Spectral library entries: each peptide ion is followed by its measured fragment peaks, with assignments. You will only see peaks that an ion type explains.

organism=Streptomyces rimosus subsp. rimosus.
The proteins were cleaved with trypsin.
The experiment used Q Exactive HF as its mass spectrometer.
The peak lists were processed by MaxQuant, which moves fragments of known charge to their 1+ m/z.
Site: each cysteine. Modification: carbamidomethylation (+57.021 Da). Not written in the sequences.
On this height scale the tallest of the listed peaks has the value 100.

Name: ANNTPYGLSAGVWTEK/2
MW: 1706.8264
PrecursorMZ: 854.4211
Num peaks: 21
129.103 9 y1-H2O
136.076 13 Y immonium
147.113 6 y1
186.088 28 b2
216.099 11 internal-SAG
283.105 6 b3-NH3
300.132 13 b3
318.146 7 internal-PYG
377.205 11 y3
383.166 7 b4-H2O
384.151 8 b4-NH3
401.178 13 b4
563.285 23 y4
719.374 15 y6
790.416 17 y7
877.440 32 y8
990.532 6 y9
1047.544 32 y10
1210.616 11 y11
1289.657 8 y12-H2O
1307.668 100 y12
Est. probability: 99%

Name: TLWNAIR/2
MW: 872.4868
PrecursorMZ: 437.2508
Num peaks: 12
74.061 4 a1
86.097 100 L/I immonium
112.087 4 R-NH3 immonium
158.093 4 y1-NH3
159.091 8 W immonium
175.120 21 y1
187.144 24 a2
197.128 2 b2-H2O
288.204 2 y2
359.243 3 y3
473.282 6 y4
659.362 15 y5
Est. probability: 98%